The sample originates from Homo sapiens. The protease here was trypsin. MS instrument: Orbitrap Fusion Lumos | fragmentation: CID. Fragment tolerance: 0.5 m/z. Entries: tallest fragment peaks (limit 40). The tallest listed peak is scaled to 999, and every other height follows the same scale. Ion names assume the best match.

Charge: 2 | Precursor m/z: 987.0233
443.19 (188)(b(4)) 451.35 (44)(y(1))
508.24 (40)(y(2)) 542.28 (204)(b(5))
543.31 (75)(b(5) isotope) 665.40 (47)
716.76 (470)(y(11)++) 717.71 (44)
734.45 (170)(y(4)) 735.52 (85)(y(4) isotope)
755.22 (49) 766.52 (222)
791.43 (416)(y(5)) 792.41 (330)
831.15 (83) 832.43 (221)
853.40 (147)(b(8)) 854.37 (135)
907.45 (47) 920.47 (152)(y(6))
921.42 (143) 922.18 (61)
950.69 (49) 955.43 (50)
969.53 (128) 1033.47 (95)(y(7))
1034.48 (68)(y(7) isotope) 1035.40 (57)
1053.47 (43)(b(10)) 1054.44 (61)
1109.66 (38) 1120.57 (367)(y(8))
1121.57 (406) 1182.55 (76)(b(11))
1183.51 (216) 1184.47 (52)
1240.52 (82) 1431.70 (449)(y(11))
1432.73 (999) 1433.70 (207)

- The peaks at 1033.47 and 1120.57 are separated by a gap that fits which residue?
  With a residue mass of 87.03, serine (S) matches the gap of 87.10.

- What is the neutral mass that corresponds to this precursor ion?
  By the relation M = (m/z − 1.00728) × 2, M is 1972.032 Da.

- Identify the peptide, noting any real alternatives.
  VDVEVPDVSLEGPEGK(tmtpro), probability 99%